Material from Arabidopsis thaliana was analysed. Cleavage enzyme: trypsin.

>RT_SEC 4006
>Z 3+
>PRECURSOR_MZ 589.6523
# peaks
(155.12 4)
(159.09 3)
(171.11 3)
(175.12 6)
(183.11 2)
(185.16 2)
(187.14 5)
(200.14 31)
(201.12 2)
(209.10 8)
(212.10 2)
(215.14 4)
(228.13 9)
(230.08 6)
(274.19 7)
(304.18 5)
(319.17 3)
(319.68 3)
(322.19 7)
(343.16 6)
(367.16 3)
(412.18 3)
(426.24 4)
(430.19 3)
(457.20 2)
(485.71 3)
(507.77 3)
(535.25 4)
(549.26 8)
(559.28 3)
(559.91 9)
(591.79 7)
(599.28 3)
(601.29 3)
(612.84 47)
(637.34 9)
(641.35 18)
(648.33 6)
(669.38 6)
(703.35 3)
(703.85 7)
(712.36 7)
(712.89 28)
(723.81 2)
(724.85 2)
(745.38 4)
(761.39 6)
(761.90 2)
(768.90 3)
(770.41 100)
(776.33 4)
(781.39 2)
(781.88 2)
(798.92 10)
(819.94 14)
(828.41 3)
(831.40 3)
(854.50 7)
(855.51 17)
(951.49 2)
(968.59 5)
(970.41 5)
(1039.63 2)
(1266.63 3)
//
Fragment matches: 770.41 [y14²⁺]; 612.84 [y11²⁺]; 200.14 [a2]; 712.89 [y13²⁺]; 819.94 [y15²⁺]; 228.13 [b2]; 274.19 [y2]; 175.12 [y1]; 669.38 [y12²⁺]; 343.16 [b3]; 507.77 [y9²⁺]; 412.18 [b4-H2O]; 430.19 [b4]; 559.28 [y5-H2O]; 183.11 [internal SL-H2O]; 201.12 [internal SL]
Proposed peptides:
1. [Carbamidomethyl]-AVDSLPLPRPSSSEVR - 80%